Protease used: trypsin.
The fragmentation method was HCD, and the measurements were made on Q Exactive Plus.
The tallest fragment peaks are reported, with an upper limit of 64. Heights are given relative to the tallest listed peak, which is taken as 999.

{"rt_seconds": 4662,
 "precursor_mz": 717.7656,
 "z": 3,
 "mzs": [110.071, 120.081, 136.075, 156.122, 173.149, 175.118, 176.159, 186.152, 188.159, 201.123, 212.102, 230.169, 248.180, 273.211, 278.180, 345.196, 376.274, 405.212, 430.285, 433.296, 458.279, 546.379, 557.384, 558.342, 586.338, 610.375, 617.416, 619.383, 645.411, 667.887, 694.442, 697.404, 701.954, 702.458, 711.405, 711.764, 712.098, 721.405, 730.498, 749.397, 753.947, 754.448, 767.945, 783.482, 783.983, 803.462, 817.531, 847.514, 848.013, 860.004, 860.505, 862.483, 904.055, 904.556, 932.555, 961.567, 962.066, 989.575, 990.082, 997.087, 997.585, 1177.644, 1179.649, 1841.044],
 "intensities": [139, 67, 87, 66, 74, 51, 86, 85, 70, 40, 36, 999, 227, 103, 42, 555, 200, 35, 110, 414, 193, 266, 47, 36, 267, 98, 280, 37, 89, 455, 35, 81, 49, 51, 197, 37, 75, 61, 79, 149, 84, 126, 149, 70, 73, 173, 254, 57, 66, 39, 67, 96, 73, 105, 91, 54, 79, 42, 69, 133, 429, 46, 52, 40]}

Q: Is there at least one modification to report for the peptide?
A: Reportable modification: yes; a TMT 6/10/11-plex tag on the N-terminus, a TMT 6/10/11-plex tag on K6 and a TMT 6/10/11-plex tag on K13.

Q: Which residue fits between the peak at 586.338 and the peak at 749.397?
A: A difference of 163.059 is observed; it matches tyrosine (Y), residue mass 163.063.

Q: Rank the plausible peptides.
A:
1) (tmt)-DIQYLK(tmt)DSLALGK(tmt) (very strong)

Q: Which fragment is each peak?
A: 230.169 -> cleaved tag, 345.196 -> b1, 667.887 -> b7²⁺, 433.296 -> y2, 617.416 -> y4, 586.338 -> b3, 546.379 -> y3, 817.531 -> y6, 376.274 -> y1, 711.405 -> b8²⁺, 458.279 -> b2, 803.462 -> b10²⁺, 749.397 -> b4, 767.945 -> b9²⁺, 430.285 -> a2, 904.556 -> y12²⁺ 13C, 610.375 -> b6²⁺, 862.483 -> b5, 932.555 -> y7, 645.411 -> y8²⁺, 136.075 -> immonium Y, 730.498 -> y5, 712.098 -> p-NH3³⁺, 904.055 -> y12²⁺, 783.983 -> y10²⁺ 13C, 783.482 -> y10²⁺, 860.505 -> b11²⁺ 13C, 848.013 -> y11²⁺ 13C, 721.405 -> a4, 847.514 -> y11²⁺, 702.458 -> y9²⁺ 13C, 701.954 -> y9²⁺, 201.123 -> int SL, 860.004 -> b11²⁺, 711.764 -> p-H2O³⁺, 558.342 -> a3, 405.212 -> int IQY

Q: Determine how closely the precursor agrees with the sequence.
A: Error -7.9 ppm vs. calculated m/z 717.7713.

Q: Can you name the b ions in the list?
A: b1, b2, b3, b4, b5, b6, b7, b8, b9, b10 and b11.

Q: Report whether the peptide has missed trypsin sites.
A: Yes; the enzyme missed 1, after K6.

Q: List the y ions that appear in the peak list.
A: y1, y2, y3, y4, y5, y6, y7, y8, y9, y10, y11 and y12.